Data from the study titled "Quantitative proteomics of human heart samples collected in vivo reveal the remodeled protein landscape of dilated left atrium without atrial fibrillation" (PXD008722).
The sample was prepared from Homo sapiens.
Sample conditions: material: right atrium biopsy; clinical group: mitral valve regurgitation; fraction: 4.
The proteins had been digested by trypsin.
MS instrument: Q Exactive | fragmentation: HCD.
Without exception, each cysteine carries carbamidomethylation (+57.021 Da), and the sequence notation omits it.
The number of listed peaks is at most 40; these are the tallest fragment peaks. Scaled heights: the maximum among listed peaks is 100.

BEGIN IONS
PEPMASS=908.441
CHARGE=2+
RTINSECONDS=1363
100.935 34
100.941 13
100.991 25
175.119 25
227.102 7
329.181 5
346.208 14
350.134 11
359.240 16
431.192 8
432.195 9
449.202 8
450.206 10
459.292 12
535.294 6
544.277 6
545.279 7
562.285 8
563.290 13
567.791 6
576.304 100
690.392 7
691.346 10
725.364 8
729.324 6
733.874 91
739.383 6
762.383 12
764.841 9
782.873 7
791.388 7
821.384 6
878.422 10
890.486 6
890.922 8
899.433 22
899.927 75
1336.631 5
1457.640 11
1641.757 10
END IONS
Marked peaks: 175.119 (y1), 359.240 (y3), 739.383 (y6), 576.304 (y10²⁺), 733.874 (y13²⁺), 791.388 (y14²⁺), 350.134 (b3), 1457.640 (b13), 729.324 (b13²⁺), 764.841 (b14²⁺), 1641.757 (b15), 821.384 (b15²⁺), 567.791 (y10-NH3²⁺), 1336.631 (y12-NH3), 725.364 (y13-NH3²⁺), 782.873 (y14-NH3²⁺), 899.433 (parent-H2O²⁺), 899.927 (parent-NH3²⁺)
Peptide call: YADLSDAANRNHEALR, very likely
Theoretical neutral mass: 1814.8660 Da | Share of listed intensity explained: 64% | Backbone bonds with an ion: 7 of 15 | Source protein: Peripherin (PRPH, P41219) | Species: Homo sapiens | Precursor neutral mass: 1814.867 Da